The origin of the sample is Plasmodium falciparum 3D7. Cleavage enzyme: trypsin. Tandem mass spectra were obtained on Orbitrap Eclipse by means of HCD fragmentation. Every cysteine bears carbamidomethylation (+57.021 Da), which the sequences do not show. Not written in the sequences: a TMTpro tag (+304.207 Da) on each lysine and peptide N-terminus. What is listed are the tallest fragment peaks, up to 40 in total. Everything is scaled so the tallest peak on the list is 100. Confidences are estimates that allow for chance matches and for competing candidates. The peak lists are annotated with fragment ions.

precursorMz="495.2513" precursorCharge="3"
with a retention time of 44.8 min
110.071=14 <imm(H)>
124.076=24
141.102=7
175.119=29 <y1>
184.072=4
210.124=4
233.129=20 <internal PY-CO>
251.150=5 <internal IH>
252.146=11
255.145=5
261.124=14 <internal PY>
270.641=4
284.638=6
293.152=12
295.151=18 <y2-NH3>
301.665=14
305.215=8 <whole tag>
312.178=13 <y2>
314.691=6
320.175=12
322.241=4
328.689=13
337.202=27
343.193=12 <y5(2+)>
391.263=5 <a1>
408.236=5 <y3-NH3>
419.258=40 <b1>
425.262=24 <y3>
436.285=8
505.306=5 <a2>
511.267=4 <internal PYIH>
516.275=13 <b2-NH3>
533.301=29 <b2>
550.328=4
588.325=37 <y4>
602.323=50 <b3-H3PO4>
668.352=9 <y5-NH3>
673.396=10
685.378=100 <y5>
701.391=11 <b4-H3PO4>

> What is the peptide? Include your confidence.
NNS[+79.9663]VPYIHR
How sure: 99%

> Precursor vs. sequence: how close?
The theoretical m/z is 495.2508, which gives an error of +1.0 ppm.

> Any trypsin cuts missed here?
The peptide contains none.

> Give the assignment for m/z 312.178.
The ion at m/z 312.178 is y2, corresponding to the last 2 residues (HR), charge 1+.

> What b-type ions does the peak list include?
b1 and b2.